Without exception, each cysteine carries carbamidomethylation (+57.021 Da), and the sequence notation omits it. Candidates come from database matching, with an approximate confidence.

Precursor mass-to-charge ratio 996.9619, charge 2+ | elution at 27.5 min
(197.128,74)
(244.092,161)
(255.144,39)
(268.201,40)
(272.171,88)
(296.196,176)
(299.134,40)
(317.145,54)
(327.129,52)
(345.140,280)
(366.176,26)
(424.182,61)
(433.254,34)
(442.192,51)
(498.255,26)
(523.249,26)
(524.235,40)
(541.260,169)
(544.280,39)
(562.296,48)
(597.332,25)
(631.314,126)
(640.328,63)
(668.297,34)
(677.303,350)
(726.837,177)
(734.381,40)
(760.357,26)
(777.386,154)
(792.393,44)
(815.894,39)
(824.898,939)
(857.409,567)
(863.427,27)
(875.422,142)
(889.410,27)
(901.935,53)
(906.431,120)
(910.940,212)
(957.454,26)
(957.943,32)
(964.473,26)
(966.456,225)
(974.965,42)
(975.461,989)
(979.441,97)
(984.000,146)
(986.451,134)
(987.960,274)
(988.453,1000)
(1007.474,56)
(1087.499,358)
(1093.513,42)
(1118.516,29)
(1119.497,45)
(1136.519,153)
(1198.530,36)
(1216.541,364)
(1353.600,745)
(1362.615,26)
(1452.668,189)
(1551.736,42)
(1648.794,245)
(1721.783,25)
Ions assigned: y2 272.171, y5 544.280, y6 631.314, y7 760.357, y8 857.409, y9 986.451, y10 1087.499, y11 1216.541, y12 1353.600, y12^2+ 677.303, y13 1452.668, y13^2+ 726.837, y14 1551.736, y15 1648.794, y15^2+ 824.898, y16^2+ 875.422, y17^2+ 910.940, b2 244.092, b3 345.140, b4 442.192, b5 541.260, b6 640.328, b7 777.386, b8 906.431, b9 1007.474, b10 1136.519, b12 1362.615, y2-NH3 255.144, y11-H2O 1198.530, y12-H2O^2+ 668.297, y15-H2O^2+ 815.894, y17-H2O^2+ 901.935, b3-H2O 327.129, b4-H2O 424.182, b5-H2O 523.249, b10-H2O 1118.516, a3 317.145, p-H2O^2+ 987.960, p-NH3^2+ 988.453, internal PV 197.128, internal PVV 296.196, internal VHE 366.176, internal PVVH 433.254, internal PVVHE 562.296
Peptide candidates:
1. [+43.0058]-EATPVVHETEPESGSQPR (99%)
Modifications: carbamylation on the N-terminus
Formula: C82H129N25O33
Calculated mass: 1991.9185 Da
Error: -4.6 ppm
Protein: Protein PRRC2C (PRRC2C, Q9Y520)
Measured neutral mass: 1991.909 Da
Residues the ladder does not order: G14-Q16, P17-R18

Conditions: Species sampled: Homo sapiens. Recorded for this sample: strain: BT-474; material: cultured breast cancer cells; extract: full proteome, hydrophilic strong anion exchange fractionation; fraction: 13. Proteolytic enzyme: trypsin. Spectra were acquired by HCD fragmentation.